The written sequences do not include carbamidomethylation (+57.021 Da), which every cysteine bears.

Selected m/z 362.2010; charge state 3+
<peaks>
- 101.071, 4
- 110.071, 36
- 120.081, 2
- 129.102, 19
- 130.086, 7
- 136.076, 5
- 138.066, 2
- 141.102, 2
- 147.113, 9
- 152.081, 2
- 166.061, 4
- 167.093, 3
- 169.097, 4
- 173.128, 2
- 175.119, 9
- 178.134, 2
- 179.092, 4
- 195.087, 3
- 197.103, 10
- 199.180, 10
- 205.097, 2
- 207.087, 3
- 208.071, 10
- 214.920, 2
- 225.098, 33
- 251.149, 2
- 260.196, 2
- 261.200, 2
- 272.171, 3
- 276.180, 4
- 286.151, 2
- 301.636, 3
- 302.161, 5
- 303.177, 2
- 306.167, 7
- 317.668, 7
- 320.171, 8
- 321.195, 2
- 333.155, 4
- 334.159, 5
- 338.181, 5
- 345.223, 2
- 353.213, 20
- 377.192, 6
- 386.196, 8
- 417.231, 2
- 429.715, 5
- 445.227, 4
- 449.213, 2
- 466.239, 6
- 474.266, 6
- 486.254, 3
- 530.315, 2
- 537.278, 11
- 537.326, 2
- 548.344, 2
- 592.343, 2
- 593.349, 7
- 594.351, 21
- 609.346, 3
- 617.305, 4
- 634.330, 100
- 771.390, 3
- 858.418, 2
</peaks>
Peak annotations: 175.12 is y1 +R; 303.18 is y2 +Q; 466.24 is y3 +Y; 537.28 is y4 +A; 634.33 is y5 +P; 317.67 is y5++; 771.39 is y6 +H; 386.20 is y6++; 858.42 is y7 +S; 429.72 is y7++; 486.25 is y8++ +I; 286.15 is y2-NH3; 449.21 is y3-NH3; 617.31 is y5-NH3; 199.18 is a2; 141.10 is internal PA-CO; 169.10 is internal PA; 197.10 is internal SH-CO; 207.09 is internal SH-H2O; 225.10 is internal SH; 320.17 is internal ISH-H2O; 338.18 is internal ISH; 101.07 is Imm-Q; 110.07 is Imm-H; 136.08 is Imm-Y
Matches:
- IISHPAYQR (99%)
Modified residues: none; Calculated mass: 1083.5825 Da; Intensity explained: 60%; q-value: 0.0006; Measured neutral mass: 1083.581 Da

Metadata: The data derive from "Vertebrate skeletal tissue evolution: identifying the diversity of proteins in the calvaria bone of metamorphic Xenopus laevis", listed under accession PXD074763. Sample origin: Xenopus laevis. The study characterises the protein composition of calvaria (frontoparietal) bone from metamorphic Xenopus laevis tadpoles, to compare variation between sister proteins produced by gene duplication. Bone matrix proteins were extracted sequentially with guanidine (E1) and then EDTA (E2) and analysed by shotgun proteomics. Recorded for this sample: material: calvaria bone (frontoparietal); time: stage NF60 (metamorphic tadpole). The proteins were cleaved with trypsin. Instrument: Q Exactive HF-X, HCD.